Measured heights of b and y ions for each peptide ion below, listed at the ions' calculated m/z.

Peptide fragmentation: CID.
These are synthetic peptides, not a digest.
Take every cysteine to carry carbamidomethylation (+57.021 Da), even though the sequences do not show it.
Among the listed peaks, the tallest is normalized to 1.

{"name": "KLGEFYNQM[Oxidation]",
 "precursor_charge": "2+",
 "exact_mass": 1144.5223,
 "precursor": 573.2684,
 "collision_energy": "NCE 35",
 "mz": [166.053, 242.186, 294.112, 299.208, 408.155, 426.716, 428.250, 490.745, 718.286, 738.382, 847.329, 852.425, 904.351, 980.484, 1017.435],
 "intensity": [0.20, 0.11, 0.33, 0.06, 0.66, 0.06, 0.73, 0.37, 0.74, 1.00, 0.07, 0.58, 0.24, 1.00, 0.01],
 "ann": ["y1", "b2", "y2", "b3", "y3", "b7++", "b4", "b8++", "y5", "b6", "y6", "b7", "y7", "b8", "y8"]}

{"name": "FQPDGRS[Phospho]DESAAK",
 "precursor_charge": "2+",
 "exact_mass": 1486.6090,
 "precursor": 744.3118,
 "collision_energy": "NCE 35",
 "mz": [218.150, 276.134, 289.187, 376.219, 472.198, 488.214, 492.185, 500.708, 505.262, 545.235, 556.706, 558.222, 600.222, 606.748, 620.289, 635.740, 671.259, 701.337, 787.287, 943.388, 983.362, 1000.410, 1112.404, 1115.437, 1212.489, 1270.474, 1341.511],
 "intensity": [0.01, 0.22, 0.01, 0.06, 0.02, 0.03, 0.02, 0.10, 0.16, 0.02, 0.01, 0.60, 0.01, 1.00, 0.06, 0.08, 0.07, 0.09, 0.01, 0.01, 0.10, 0.14, 0.04, 0.12, 0.16, 0.03, 0.07],
 "ann": ["y2", "b2", "y3", "y4", "y8++", "b4", "b8++", "y9++", "y5", "b5", "b9++", "y10++", "b10++", "y11++", "y6", "b11++", "b12++", "b6", "y7", "y8", "b8", "y9", "b9", "y10", "y11", "b11", "b12"]}

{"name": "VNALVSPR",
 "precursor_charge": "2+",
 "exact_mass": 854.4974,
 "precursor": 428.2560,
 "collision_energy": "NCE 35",
 "mz": [214.119, 272.172, 285.156, 286.182, 321.700, 359.204, 378.722, 398.240, 458.272, 497.308, 571.356, 584.340, 642.393, 756.436],
 "intensity": [0.32, 0.08, 0.34, 0.05, 0.02, 0.74, 0.04, 0.47, 1.00, 0.37, 0.39, 0.03, 0.67, 0.05],
 "ann": ["b2", "y2", "b3", "y5++", "y6++", "y3", "y7++", "b4", "y4", "b5", "y5", "b6", "y6", "y7"]}

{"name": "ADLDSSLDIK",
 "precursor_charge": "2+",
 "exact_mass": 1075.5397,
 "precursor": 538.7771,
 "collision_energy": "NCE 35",
 "mz": [187.071, 260.197, 300.155, 375.224, 415.182, 445.745, 488.308, 502.214, 503.259, 575.340, 589.246, 662.372, 702.330, 777.399, 817.357, 890.483, 930.441, 1005.510],
 "intensity": [0.18, 0.23, 0.19, 0.20, 0.32, 0.72, 0.12, 0.13, 0.10, 0.25, 0.05, 0.86, 0.11, 1.00, 0.32, 0.84, 0.16, 0.03],
 "ann": ["b2", "y2", "b3", "y3", "b4", "y8++", "y4", "b5", "y9++", "y5", "b6", "y6", "b7", "y7", "b8", "y8", "b9", "y9"]}

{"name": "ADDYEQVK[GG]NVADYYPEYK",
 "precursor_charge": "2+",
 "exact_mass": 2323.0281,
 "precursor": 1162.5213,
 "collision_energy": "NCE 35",
 "mz": [439.219, 465.162, 536.271, 594.204, 699.335, 722.263, 752.359, 801.894, 821.331, 862.398, 865.923, 930.444, 977.425, 1048.462, 1063.469, 1069.489, 1089.469, 1127.003, 1147.531, 1177.512, 1261.573, 1276.580, 1347.618, 1462.645, 1503.711, 1602.780, 1625.708, 1730.838, 1788.771, 1859.881, 1885.824],
 "intensity": [0.03, 0.01, 1.00, 0.06, 0.38, 0.09, 0.02, 0.02, 0.25, 0.54, 0.03, 0.03, 0.39, 0.66, 0.21, 0.04, 0.04, 0.02, 0.15, 0.04, 0.67, 0.23, 0.13, 0.20, 0.63, 0.23, 0.19, 0.07, 0.51, 0.02, 0.01],
 "ann": ["y3", "b4", "y4", "b5", "y5", "b6", "y11++", "y12++", "b7", "y6", "y13++", "y14++", "y7", "y8", "b8", "y16++", "b17++", "y17++", "y9", "b9", "y10", "b10", "b11", "b12", "y11", "y12", "b13", "y13", "b14", "y14", "b15"]}

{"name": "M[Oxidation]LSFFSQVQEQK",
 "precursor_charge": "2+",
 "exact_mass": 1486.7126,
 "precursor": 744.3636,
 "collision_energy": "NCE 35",
 "mz": [261.127, 275.171, 348.159, 380.203, 404.214, 423.719, 495.227, 497.254, 532.273, 570.788, 614.304, 631.341, 642.296, 729.328, 759.400, 846.432, 857.386, 956.455, 993.500, 1084.513, 1140.568, 1213.556, 1227.600, 1340.684, 1341.614],
 "intensity": [0.39, 0.08, 0.17, 0.05, 0.31, 0.07, 0.17, 0.07, 0.53, 0.32, 0.34, 0.59, 0.39, 0.49, 0.22, 1.00, 0.22, 0.39, 0.90, 0.36, 0.63, 0.24, 0.75, 0.27, 0.25],
 "ann": ["b2", "y2", "b3", "y6++", "y3", "y7++", "b4", "y8++", "y4", "y9++", "y10++", "y5", "b5", "b6", "y6", "y7", "b7", "b8", "y8", "b9", "y9", "b10", "y10", "y11", "b11"]}